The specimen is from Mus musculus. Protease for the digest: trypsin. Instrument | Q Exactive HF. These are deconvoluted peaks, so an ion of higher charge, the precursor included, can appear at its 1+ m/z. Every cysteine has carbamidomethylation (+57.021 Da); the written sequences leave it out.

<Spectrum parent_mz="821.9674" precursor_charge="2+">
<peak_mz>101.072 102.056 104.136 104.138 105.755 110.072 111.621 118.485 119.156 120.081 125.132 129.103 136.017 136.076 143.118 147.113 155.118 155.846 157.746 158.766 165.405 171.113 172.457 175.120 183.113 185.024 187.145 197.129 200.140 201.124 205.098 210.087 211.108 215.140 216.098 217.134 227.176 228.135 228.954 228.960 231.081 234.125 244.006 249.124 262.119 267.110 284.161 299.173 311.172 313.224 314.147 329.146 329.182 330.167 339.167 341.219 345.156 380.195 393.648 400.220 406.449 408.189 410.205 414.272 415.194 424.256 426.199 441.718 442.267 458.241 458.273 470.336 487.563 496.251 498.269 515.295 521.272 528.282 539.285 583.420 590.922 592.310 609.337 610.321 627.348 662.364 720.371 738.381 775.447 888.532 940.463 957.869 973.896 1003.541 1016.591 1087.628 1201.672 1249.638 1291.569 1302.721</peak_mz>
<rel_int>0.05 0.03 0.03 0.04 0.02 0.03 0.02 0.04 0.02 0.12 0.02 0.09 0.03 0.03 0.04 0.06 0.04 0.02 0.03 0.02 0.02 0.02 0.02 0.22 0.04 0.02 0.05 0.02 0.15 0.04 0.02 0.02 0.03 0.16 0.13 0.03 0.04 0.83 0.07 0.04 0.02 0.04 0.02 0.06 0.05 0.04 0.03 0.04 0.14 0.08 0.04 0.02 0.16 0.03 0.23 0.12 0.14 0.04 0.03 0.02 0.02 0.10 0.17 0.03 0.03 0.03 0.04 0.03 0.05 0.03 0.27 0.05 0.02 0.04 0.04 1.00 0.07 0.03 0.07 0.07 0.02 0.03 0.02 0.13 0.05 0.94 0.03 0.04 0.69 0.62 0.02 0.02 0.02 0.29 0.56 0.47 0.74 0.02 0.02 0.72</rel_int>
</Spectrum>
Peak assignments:
101.072,immonium Q
120.081,immonium F
143.118,internal GL-CO
171.113,internal GL
175.120,y1
187.145,internal LT-CO
197.129,internal LT-H2O
200.140,a3
205.098,internal FG
215.140,internal LT
216.098,internal TN
227.176,internal LL
228.135,b3
284.161,internal PSV
311.172,internal LTN-H2O
313.224,a4
314.147,internal NAQ
329.182,internal LTN
341.219,b4
400.220,internal LTNA
414.272,a5
415.194,internal TNAQ
424.256,b5-H2O
442.267,b5
458.273,y4
498.269,y5-NH3
515.295,y5
539.285,b6-NH3
609.337,b7-H2O
610.321,b7-NH3
627.348,b7
662.364,y6
738.381,b8-NH3
775.447,y7
888.532,y8
1016.591,y9
1087.628,y10
1201.672,y11
1302.721,y12
Match: GGLLTNAQLLFGPSVR, 99%
Mods: none | Theoretical neutral mass: 1641.9202 Da | From protein: Small ribosomal subunit protein uS2m (Mrps2, Q924T2) | Position in protein: 170-185 | Taxon: Mus musculus | Precursor neutral mass: 1641.920 Da